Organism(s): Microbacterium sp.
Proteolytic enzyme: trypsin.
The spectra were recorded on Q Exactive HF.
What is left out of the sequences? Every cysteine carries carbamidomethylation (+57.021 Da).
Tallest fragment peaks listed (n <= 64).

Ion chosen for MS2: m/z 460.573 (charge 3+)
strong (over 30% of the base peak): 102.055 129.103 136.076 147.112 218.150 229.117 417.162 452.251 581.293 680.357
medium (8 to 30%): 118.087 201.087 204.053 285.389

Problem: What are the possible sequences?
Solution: SEEAVALVEAYAK, 0.99

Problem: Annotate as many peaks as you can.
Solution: imm. E 102.06, y1-H2O 129.10, imm. Y 136.08, y1 147.11, EA internal 201.09, y2 218.15, VE internal 229.12, b4 417.16, y4 452.25, y5 581.29, y6 680.36

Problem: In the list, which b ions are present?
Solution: b4.

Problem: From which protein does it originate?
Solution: Aconitate hydratase (NMQ05_08455, A0ACD4BBD4, Microbacterium maritypicum), residues 344 to 356 (shared; other genes: 3).

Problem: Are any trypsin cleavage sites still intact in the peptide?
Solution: No.

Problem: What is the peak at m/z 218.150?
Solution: The ion at m/z 218.150 is y2, corresponding to the last 2 residues (AK), charge 1+.